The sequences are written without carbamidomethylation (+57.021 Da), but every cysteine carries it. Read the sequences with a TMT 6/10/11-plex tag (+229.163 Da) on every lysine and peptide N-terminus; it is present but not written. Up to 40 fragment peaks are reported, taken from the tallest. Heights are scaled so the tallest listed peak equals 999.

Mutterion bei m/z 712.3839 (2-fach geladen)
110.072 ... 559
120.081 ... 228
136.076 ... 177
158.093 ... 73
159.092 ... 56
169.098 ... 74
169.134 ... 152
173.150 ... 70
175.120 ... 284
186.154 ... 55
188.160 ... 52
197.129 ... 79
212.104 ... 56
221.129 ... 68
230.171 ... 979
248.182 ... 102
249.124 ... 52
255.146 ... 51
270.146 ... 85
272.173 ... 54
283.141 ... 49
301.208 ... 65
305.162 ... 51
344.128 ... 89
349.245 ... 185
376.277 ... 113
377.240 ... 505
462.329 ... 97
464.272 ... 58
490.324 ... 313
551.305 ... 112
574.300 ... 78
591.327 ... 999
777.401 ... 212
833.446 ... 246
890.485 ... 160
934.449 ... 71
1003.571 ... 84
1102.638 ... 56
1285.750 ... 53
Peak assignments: {"y1": 175.120, "y5": 591.327, "y8": 934.449, "b1": 377.240, "b2": 490.324, "b5": 833.446, "y1-17": 158.093, "y2-17": 305.162, "y5-17": 574.300, "a1": 349.245, "a2": 462.329, "int PA": 169.098, "int TF-28": 221.129, "int TF": 249.124, "int PAT": 270.146, "int PMD": 344.128, "Imm-F": 120.081, "intact tag": 230.171}
Putative peptide: FLPMDPATFR, high
Mods: only the fixed ones
Elemental formula: C64[13C]4H103N14[15N]O16S
Precursor error: -0.0 ppm
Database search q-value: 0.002
Observed mass: 1422.753 Da

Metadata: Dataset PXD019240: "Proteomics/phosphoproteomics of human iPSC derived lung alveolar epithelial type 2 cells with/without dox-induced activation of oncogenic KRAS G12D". The sample under study is from Homo sapiens. The proteins underwent trypsin digestion. Recorded on Q Exactive HF-X. The software merged each recognised isotope cluster into one peak at charge 1.